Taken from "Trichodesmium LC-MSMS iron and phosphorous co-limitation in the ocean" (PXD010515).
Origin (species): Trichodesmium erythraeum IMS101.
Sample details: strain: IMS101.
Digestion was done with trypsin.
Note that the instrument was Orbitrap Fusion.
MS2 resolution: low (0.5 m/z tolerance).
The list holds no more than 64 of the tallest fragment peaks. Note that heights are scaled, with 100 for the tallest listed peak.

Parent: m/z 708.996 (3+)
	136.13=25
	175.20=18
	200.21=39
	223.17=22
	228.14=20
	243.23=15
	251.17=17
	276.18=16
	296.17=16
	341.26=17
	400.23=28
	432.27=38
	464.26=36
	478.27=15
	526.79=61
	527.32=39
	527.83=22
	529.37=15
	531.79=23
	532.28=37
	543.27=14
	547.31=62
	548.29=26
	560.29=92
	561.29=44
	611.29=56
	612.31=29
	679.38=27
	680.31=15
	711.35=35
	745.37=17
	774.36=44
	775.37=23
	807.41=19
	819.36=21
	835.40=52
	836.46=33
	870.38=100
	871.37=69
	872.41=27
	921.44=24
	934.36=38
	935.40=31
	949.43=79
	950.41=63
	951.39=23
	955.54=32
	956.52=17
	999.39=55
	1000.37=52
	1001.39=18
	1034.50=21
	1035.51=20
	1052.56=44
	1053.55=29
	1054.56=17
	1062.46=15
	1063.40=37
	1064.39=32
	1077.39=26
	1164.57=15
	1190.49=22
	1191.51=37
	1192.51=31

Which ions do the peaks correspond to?
175.20 = y1; 464.26 = y4; 611.29 = y5; 774.36 = y6; 934.36 = y7; 1063.40 = y8; 432.27 = b3; 560.29 = b4; 835.40 = b6; 949.43 = b7; 1062.46 = b8; 531.79 = b8 2+; 1191.51 = b9; 228.14 = y2-H2O; 543.27 = b4-NH3; 276.18 = a2; 679.38 = a5; 807.41 = a6; 921.44 = a7; 136.13 = imm. Y; 561.29 = b4 isotope; 612.31 = y5 isotope; 775.37 = y6 isotope; 836.46 = b6 isotope; 1192.51 = b9 isotope

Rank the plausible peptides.
#1 RFQQFQNLEC(+57.02)YFAM(+15.99)AR [confident, 99%]